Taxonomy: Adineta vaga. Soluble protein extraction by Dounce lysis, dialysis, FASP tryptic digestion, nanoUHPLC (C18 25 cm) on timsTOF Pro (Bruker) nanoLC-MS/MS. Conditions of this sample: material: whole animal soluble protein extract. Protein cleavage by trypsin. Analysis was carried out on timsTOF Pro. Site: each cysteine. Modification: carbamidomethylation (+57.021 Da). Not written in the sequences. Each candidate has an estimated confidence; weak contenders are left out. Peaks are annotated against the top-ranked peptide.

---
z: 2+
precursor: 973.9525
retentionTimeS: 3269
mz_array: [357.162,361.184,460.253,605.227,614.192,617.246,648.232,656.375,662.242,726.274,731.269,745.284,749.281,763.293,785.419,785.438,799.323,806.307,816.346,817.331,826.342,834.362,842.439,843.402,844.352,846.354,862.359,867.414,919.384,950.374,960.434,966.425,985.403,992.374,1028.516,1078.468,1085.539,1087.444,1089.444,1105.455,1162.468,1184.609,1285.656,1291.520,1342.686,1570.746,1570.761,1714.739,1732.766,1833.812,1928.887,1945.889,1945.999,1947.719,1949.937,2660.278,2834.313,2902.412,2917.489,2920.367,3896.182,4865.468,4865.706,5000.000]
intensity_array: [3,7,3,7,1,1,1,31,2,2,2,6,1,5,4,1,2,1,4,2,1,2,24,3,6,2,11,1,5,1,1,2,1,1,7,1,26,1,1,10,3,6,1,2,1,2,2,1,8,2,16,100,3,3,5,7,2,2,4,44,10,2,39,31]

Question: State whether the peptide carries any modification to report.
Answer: None.

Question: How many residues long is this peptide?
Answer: Number of residues: 18.

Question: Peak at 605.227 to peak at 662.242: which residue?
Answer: The spacing of 57.015 matches glycine (G), whose residue mass is 57.021.

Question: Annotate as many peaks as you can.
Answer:
- y3 +EGR, 361.184
- y4 +V, 460.253
- y6 +PV, 656.375
- y7 +E, 785.419
- y8 +G, 842.439
- y9 +W, 1028.516
- y10 +G, 1085.539
- y11 +V, 1184.609
- y12 +T, 1285.656
- y13 +G, 1342.686
- y16 +CDD, 1732.766
- y17 +T, 1833.812
- b5, 605.227
- b6 +G, 662.242
- b7 +T, 763.293
- b8 +V, 862.359
- b9 +G, 919.384
- b10 +W, 1105.455
- b12 +GE, 1291.520
- y16-H2O, 1714.739
- b3-H2O, 357.162
- b7-H2O, 745.284
- b8-H2O, 844.352
- b10-H2O, 1087.444

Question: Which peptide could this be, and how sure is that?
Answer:
1. ITCDDGTVGWGEPVVEGR (confidence 99%)